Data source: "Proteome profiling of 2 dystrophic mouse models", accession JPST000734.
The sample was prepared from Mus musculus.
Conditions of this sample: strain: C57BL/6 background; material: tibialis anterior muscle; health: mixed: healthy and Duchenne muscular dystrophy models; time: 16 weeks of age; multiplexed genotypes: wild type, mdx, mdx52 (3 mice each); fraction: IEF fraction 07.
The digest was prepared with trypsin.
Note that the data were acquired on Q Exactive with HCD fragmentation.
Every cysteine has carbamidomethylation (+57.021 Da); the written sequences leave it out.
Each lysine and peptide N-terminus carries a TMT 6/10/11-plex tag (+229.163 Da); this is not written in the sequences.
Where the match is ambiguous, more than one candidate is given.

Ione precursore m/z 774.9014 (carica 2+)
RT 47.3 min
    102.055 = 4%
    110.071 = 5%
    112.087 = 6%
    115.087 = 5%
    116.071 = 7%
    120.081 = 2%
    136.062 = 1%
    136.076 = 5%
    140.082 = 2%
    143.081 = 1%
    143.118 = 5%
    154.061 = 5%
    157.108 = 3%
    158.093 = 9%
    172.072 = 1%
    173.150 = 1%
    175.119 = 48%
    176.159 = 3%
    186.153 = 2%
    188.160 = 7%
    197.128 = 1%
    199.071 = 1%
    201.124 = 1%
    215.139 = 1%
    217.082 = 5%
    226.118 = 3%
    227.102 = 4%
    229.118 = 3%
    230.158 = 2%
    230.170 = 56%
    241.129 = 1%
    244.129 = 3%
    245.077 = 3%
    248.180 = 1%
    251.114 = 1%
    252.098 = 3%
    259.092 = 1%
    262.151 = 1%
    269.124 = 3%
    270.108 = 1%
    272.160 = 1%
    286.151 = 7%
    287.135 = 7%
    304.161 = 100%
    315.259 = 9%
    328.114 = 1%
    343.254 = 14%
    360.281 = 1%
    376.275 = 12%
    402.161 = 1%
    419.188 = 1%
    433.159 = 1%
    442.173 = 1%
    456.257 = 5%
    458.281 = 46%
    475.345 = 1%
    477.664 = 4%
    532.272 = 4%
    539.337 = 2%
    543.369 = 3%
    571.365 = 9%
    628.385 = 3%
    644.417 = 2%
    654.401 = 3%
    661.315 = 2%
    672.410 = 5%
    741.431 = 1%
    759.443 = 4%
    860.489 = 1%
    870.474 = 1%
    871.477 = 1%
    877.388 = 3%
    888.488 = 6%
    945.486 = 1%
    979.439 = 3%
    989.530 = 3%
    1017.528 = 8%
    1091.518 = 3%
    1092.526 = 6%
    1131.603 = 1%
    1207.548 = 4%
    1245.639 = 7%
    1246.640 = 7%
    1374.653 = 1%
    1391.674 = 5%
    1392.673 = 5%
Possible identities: {"LDLTSEELDER": 0.99}
Elemental formula: C62[13C]4H110N15[15N]O26 | Theoretical neutral mass: 1547.7882 Da | Share of listed intensity explained: 75% | Backbone bonds with an ion: 10 of 10 | Precursor neutral mass: 1547.788 Da | Stretches of unproven order: none
Ion assignments:
- immonium E, 102.055
- immonium R-17, 112.087
- y1-18, 157.108
- y1-17, 158.093
- y1, 175.119
- int(LT-18), 197.128
- int(SE-18), 199.071
- int(DL-28), 201.124
- int(LT), 215.139
- int(SE), 217.082
- int(DL), 229.118
- tag ion, 230.170
- int(DE), 245.077
- int(EE), 259.092
- y2-18, 286.151
- y2-17, 287.135
- y2, 304.161
- a1, 315.259
- b1, 343.254
- y3-17, 402.161
- y3, 419.188
- b2, 458.281
- y4, 532.272
- a3, 543.369
- b3, 571.365
- a4, 644.417
- b4-18, 654.401
- y5, 661.315
- b4, 672.410
- b5-18, 741.431
- b5, 759.443
- a6, 860.489
- b6-18, 870.474
- b6-18 13C, 871.477
- y7, 877.388
- b6, 888.488
- a7, 989.530
- b7, 1017.528
- y9, 1091.518
- b9, 1245.639
- b9 13C, 1246.640